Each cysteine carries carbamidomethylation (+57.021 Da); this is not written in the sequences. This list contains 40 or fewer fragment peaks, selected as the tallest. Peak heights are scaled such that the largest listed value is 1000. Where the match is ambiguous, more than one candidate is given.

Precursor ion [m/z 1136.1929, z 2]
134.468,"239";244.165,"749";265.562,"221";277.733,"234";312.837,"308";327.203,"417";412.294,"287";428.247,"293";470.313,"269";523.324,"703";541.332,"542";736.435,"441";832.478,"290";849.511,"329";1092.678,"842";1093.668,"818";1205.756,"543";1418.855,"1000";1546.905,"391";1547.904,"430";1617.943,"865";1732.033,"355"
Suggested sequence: LLGGVTIAQGGVLPNIQAVLLPK (90%)
Modifications: none
Error: -0.6 ppm
Intensity explained: 61%
Residues whose order the peaks leave open: L1-T6, G10-V12, P14-L21, P22-K23
Ion assignments: {"y(2)": 244.165, "int. LGGV": 327.203, "b(6)-H2O": 523.324, "b(6)": 541.332, "y(10)": 1092.678, "y(11)": 1205.756, "y(14)": 1418.855, "y(15)": 1546.905, "y(15) 13C": 1547.904, "y(16)": 1617.943}

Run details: The sample derives from Homo sapiens. Peptides were generated by digestion with trypsin. The experiment used Q Exactive as its mass spectrometer.